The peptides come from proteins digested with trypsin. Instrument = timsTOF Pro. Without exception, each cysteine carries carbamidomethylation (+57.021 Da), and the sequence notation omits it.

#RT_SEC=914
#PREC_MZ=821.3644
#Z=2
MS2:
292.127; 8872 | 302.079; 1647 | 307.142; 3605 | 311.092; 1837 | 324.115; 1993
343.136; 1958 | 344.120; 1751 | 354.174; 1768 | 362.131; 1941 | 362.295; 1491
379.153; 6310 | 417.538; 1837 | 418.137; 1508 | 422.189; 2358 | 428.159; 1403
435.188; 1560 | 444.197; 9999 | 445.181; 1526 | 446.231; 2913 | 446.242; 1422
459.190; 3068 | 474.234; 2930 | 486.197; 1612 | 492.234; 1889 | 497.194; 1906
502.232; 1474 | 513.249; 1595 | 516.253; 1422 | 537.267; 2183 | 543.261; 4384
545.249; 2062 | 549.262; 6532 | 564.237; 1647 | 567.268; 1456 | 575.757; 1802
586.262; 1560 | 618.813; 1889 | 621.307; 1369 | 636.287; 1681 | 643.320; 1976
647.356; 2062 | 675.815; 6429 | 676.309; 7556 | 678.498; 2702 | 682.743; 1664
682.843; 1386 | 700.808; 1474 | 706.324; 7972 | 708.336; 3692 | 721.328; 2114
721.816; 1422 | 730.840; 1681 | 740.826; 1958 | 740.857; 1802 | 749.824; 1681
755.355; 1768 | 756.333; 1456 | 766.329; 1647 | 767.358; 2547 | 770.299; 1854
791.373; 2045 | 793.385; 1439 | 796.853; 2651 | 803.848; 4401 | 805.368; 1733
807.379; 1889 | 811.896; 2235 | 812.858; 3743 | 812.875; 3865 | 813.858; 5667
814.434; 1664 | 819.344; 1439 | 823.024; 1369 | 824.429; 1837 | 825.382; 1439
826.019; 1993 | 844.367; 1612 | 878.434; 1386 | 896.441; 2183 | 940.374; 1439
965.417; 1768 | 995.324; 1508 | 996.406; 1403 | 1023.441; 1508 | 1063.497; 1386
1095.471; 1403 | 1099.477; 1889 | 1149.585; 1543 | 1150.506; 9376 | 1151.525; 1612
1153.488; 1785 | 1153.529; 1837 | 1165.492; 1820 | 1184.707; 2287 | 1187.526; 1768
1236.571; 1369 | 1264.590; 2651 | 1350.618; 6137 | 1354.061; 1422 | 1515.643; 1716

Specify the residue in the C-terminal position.
K (lysine).

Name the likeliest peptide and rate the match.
{"YQSLGQCVYVHCK": 0.90}

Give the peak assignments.
y_2 (307.142), y_3 (444.197), y_4 (543.261), y_5 (706.324), y_7 (965.417), y_9 (1150.506), y_9 2+ (575.757), y_11 (1350.618), y_11 2+ (675.815), b_2 (292.127), b_3 (379.153), b_4 (492.234), b_5 (549.262), b_9 (1099.477), y_12-H2O 2+ (730.840), b_3-NH3 (362.131), b_4-H2O (474.234), b_7-H2O (819.344), prec-NH3 2+ (812.858), GQCV internal (445.181)

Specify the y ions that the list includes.
y2, y3, y4, y5, y7, y9 and y11.

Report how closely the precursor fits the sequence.
theoretical_mz=821.3792; error=-18.1 ppm.